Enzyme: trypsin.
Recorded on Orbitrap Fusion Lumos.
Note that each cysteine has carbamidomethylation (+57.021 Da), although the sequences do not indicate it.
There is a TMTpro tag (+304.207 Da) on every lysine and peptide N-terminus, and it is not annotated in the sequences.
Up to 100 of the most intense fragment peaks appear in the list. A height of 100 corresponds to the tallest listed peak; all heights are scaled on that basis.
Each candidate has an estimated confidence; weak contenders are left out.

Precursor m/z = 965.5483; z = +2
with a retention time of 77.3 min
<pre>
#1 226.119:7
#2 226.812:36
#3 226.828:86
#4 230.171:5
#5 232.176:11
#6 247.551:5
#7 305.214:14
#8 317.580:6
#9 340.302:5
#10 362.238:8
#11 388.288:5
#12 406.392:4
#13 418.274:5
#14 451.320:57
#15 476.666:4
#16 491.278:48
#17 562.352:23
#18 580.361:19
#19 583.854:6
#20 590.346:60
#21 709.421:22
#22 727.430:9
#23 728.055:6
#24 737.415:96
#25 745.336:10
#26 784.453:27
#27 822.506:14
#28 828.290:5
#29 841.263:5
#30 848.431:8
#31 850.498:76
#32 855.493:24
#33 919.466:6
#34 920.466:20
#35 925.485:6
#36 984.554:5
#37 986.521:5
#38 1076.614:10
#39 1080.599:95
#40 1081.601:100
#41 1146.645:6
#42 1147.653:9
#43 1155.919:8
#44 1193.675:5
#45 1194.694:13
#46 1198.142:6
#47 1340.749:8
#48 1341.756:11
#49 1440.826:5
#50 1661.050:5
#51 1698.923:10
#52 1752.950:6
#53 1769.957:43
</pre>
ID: GEVFLPQAGFEK
How sure: confident, 99%
Modified residues: only the fixed ones | Calculated mass: 1929.0857 Da | Backbone bonds with an ion: 10 of 11 | Order not shown by the fragments: P6-Q7
Explained peaks: 226.119 internal PQ; 305.214 whole tag; 362.238 b1; 451.320 y1; 491.278 b2; 562.352 a3; 580.361 y2; 590.346 b3; 709.421 y3-H2O; 727.430 y3; 737.415 b4; 784.453 y4; 822.506 a5; 850.498 b5; 855.493 y5; 1080.599 y7; 1081.601 y7 M+1; 1146.645 b8; 1193.675 y8; 1340.749 y9; 1341.756 y9 M+1